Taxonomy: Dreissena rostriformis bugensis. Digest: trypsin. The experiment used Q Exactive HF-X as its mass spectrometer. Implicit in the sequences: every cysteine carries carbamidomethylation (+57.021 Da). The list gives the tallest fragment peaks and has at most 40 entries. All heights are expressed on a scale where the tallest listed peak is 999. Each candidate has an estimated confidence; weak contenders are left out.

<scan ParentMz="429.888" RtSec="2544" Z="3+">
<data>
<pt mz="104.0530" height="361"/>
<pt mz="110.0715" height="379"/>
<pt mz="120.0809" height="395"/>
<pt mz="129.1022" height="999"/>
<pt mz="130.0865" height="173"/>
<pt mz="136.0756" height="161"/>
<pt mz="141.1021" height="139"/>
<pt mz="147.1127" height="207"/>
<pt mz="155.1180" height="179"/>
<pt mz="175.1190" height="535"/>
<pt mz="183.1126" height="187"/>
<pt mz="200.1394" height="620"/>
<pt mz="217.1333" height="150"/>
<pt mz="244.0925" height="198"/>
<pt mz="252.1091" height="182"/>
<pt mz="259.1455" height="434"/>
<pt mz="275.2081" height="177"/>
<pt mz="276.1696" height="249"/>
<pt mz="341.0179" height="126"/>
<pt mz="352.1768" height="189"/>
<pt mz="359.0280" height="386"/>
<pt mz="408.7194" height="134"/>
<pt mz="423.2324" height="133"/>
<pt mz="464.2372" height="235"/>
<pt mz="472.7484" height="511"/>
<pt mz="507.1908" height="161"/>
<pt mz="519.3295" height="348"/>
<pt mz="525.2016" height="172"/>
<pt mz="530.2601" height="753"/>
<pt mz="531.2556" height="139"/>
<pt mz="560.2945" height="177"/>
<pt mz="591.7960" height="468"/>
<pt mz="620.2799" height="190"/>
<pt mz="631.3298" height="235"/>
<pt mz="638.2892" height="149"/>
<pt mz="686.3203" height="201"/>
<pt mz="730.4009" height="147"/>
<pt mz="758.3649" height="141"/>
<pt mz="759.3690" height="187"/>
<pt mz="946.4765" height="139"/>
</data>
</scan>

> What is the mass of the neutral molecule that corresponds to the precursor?
1286.642 Da, which is the difference m/z − 1.00728 multiplied by 3.

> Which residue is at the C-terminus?
Lysine (K).

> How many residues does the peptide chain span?
Its length is 11 residues.

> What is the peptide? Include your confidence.
1. NHEGSLMPFKK (98%)

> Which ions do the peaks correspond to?
129.1022 (y1-H2O), 120.0809 (F immonium), 110.0715 (H immonium), 104.0530 (M immonium), 519.3295 (y4), 147.1127 (y1), 620.2799 (b6-H2O), 252.1091 (b2), 275.2081 (y2), 130.0865 (y1-NH3), 525.2016 (b5), 507.1908 (b5-H2O), 638.2892 (b6)